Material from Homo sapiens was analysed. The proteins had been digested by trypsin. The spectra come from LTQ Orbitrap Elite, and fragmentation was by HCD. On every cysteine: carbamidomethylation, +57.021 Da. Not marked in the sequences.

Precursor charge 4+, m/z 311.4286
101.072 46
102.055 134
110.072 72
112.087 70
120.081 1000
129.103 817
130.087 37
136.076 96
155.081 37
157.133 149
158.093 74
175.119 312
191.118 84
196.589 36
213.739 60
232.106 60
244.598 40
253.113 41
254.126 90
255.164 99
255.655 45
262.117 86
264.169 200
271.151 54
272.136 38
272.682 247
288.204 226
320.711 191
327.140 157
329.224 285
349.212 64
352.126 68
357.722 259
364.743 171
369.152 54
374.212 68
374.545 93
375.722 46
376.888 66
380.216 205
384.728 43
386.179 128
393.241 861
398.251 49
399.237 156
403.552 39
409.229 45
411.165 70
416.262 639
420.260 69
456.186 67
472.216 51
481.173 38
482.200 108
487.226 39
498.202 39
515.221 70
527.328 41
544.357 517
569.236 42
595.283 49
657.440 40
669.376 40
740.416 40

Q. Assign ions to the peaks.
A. 416.262 [y3] | 544.357 [y4] | 175.119 [y1] | 329.224 [y5^2] | 272.682 [y4^2] | 288.204 [y2] | 264.169 [y4-NH3^2] | 320.711 [y5-NH3^2] | 364.743 [y6^2] | 399.237 [y3-NH3] | 102.055 [Imm-E] | 386.179 [b3] | 254.126 [b2-NH3] | 158.093 [y1-NH3] | 112.087 [Imm-R-NH3] | 515.221 [b4] | 420.260 [y7-H2O^2] | 376.888 [y9^3] | 369.152 [b3-NH3] | 271.151 [b2] | 472.216 [int(RDEA)] | 398.251 [y3-H2O] | 101.072 [Imm-Q] | 569.236 [b5-NH3] | 527.328 [y4-NH3] | 657.440 [y5] | 487.226 [a4] | 272.136 [int(RD)]

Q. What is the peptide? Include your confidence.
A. NRDEAIKQLR
Reliability: near certain

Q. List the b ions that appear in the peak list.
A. b2, b3 and b4.

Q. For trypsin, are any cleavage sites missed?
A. No cut occurred after R2 and K7, so the count is 2.